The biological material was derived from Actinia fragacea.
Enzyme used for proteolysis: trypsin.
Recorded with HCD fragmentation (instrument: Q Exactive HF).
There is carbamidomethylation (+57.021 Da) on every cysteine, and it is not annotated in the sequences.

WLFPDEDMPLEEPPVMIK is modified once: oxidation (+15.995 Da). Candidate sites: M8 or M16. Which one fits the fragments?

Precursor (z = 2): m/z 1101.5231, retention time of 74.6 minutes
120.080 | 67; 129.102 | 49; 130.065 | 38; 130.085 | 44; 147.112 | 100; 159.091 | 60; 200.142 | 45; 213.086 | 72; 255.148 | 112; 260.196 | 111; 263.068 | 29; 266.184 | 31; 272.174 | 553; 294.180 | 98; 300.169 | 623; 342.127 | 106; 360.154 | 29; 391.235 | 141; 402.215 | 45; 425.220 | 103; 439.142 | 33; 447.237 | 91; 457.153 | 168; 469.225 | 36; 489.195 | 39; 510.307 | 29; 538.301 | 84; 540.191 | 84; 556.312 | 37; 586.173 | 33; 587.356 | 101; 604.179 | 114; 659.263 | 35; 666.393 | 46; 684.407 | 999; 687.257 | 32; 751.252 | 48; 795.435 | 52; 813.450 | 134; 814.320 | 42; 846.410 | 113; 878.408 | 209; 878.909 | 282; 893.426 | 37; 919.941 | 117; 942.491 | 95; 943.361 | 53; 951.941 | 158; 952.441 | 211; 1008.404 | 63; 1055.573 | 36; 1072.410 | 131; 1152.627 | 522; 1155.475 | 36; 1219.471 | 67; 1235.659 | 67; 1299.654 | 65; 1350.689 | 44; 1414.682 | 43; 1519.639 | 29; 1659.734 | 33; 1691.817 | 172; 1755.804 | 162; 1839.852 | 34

The modification is placed on M8, which gives WLFPDEDM[Oxidation]PLEEPPVMIK. For y3 at 391.235, y6 at 684.407 and y10 at 1152.627, M8 gives a match and placement on M16 gives none.

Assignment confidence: 0.99
Fragment ions: {"147.112": "y1", "260.196": "y2", "391.235": "y3", "587.356": "y5", "684.407": "y6", "813.450": "y7", "942.491": "y8", "1055.573": "y9", "1152.627": "y10", "1299.654": "y11", "1414.682": "y12", "1755.804": "y15", "878.408": "y15++", "951.941": "y16++", "300.169": "b2", "447.237": "b3", "129.102": "y1-H2O", "130.085": "y1-NH3", "795.435": "y7-H2O", "1235.659": "y11-CH4SO", "1350.689": "y12-CH4SO", "1691.817": "y15-CH4SO", "846.410": "y15-CH4SO++", "919.941": "y16-CH4SO++", "272.174": "a2", "213.086": "internal PD", "263.068": "internal DM[Oxidation]", "294.180": "internal PPV", "342.127": "internal PDE", "360.154": "internal FPD", "425.220": "internal PPVM", "457.153": "internal PDED", "469.225": "internal PLEE", "489.195": "internal FPDE", "538.301": "internal PPVMI", "120.080": "immonium F", "159.091": "immonium W", "878.909": "y15++ isotope", "952.441": "y16++ isotope"}